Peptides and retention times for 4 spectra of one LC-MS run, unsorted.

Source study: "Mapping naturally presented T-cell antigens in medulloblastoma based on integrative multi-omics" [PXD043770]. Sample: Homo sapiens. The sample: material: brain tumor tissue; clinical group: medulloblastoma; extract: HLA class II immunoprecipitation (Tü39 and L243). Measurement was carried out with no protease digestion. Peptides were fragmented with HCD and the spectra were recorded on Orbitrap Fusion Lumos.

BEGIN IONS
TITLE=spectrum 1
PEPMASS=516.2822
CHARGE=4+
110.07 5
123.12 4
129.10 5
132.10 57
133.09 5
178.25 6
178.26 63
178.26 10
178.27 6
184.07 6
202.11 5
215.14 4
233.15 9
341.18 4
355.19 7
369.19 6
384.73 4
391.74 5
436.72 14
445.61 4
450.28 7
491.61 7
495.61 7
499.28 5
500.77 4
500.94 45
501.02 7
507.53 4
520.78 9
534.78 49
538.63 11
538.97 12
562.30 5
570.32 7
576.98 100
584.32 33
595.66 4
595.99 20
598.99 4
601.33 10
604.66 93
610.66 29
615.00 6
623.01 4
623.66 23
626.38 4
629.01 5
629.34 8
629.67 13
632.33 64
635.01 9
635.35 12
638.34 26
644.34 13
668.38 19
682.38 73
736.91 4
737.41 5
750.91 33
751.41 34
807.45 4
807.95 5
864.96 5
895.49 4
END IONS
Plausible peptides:
  PRDSPRYPVVPVHLDTTI	near certain, 99%
Ion assignments:
576.98	b15^3
682.38	b12^2
132.10	y1
534.78	b9^2
500.94	b13^3
751.41	b13^2 iso1
750.91	b13^2
584.32	b10^2
610.66	b16^3
436.72	b7^2
644.34	b17^3
538.97	b14^3 iso1
538.63	b14^3
233.15	y2
355.19	b6^2
369.19	b3
110.07	imm. H
807.95	b14^2 iso1
562.30	int. PVHLD
864.96	b15^2
341.18	y6-18^2
895.49	y8
807.45	b14^2
215.14	y2-18
Eluted at 58.2 min

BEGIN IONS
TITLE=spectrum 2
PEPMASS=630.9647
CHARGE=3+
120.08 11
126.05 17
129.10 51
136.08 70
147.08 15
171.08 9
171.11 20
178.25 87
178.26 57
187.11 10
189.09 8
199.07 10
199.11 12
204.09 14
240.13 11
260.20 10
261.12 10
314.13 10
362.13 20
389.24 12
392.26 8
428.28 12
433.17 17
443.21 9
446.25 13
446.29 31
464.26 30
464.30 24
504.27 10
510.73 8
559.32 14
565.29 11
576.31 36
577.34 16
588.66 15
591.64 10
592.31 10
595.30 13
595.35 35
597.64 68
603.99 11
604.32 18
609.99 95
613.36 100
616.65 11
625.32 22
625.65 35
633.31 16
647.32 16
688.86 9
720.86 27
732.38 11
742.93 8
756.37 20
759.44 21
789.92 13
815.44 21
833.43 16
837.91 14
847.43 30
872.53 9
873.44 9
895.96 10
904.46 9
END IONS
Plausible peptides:
  ESYAFNM[+15.9949]KATVEDEKL	near certain, 99%
Ion assignments:
136.08	imm. Y
720.86	y12^2
756.37	y13^2
362.13	b3-18
433.17	b4-18
833.43	y7
647.32	y11^2
633.31	y5
837.91	y14^2
389.24	y3
732.38	y6
120.08	imm. F
504.27	y4
260.20	y2
199.07	b2-18
904.46	y8
688.86	y12-64^2
189.09	a2
Eluted at 47.0 min

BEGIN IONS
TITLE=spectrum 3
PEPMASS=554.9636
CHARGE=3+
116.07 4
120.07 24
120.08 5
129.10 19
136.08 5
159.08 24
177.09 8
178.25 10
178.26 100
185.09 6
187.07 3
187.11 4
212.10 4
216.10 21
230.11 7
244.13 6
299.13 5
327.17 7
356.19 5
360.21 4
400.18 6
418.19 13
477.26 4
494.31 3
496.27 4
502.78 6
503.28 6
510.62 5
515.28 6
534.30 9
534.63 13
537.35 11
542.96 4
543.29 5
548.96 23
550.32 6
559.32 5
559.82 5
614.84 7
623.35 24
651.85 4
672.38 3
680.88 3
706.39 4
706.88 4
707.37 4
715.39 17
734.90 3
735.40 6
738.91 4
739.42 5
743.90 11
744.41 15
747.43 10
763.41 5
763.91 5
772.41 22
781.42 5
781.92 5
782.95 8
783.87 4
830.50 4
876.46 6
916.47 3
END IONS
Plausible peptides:
  DAKRYIEKIQPSGGT	near certain, 99%
Ion assignments:
159.08	a2
120.07	y1
623.35	b10^2
548.96	precursor-18^3
772.41	b14^2
216.10	y3-18
715.39	b12^2
744.41	b13^2 iso1
418.19	y5
743.90	b13^2
177.09	y2
614.84	b10-17^2
550.32	b9-18^2
735.40	b13-17^2
503.28	b8^2 iso1
185.09	int. PS
515.28	y10^2
502.78	b8^2
876.46	b7
400.18	y5-18
763.91	b14-18^2 iso1
136.08	imm. Y
739.42	y13^2 iso1
559.82	b9^2 iso1
559.32	b9^2
299.13	int. PSGG
763.41	b14-18^2
706.39	b12-18^2
738.91	y13^2
706.88	b12-17^2
187.07	b2
916.47	y9
734.90	b13-18^2
Eluted at 36.4 min

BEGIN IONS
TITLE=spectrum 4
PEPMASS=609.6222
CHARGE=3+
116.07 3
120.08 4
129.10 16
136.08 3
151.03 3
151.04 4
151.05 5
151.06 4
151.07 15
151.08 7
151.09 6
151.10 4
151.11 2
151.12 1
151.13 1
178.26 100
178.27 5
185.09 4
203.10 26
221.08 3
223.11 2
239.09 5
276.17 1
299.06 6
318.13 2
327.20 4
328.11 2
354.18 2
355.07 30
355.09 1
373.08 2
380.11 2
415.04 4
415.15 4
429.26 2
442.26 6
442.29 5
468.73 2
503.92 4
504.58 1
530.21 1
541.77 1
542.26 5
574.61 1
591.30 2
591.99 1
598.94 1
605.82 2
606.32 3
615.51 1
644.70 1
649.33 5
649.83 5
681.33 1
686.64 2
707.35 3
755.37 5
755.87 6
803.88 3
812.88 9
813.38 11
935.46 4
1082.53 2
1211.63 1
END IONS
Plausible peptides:
  RSGKYDLDFKSPDDPS	near certain, 99%
Ion assignments:
203.10	y2
813.38	b14^2 iso1
812.88	b14^2
755.87	b13^2 iso1
755.37	b13^2
649.83	b11^2 iso1
649.33	b11^2
415.15	y4-18
120.08	imm. F
935.46	b8
185.09	y2-18
136.08	imm. Y
803.88	b14-18^2
707.35	b6
354.18	b6^2
328.11	int. PDD
1082.53	b9
605.82	b10^2
318.13	y3
429.26	b4
541.77	b9^2
530.21	y5
Eluted at 38.7 min